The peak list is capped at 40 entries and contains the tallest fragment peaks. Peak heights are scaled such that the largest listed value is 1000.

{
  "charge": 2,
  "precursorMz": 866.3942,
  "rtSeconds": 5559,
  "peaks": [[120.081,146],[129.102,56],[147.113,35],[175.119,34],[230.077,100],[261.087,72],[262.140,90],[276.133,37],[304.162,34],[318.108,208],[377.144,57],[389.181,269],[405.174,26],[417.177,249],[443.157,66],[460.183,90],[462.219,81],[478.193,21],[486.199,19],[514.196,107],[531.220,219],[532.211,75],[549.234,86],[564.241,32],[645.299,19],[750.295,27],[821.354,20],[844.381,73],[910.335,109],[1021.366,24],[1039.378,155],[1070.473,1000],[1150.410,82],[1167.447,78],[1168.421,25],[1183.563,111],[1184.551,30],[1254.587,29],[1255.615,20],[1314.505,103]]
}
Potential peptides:
1) DNFTAIPEGTN[Ammonia-loss]GVEER, 65%
Peak annotations: 120.081 (imm(F)), 175.119 (y1), 230.077 (b2), 304.162 (y2), 377.144 (b3), 460.183 (b4-H2O), 478.193 (b4), 531.220 (b5-H2O), 532.211 (b5-NH3), 549.234 (b5), 844.381 (y8), 1070.473 (y10), 1183.563 (y11), 1254.587 (y12)

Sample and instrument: Sample species: Mus musculus. The sample: material: whole brain lysate immunoprecipitate; treatment: control IgG IP; extract: gel plug in-gel tryptic digest. Digestion protease: trypsin. Mass spectrometer used: Q Exactive Plus.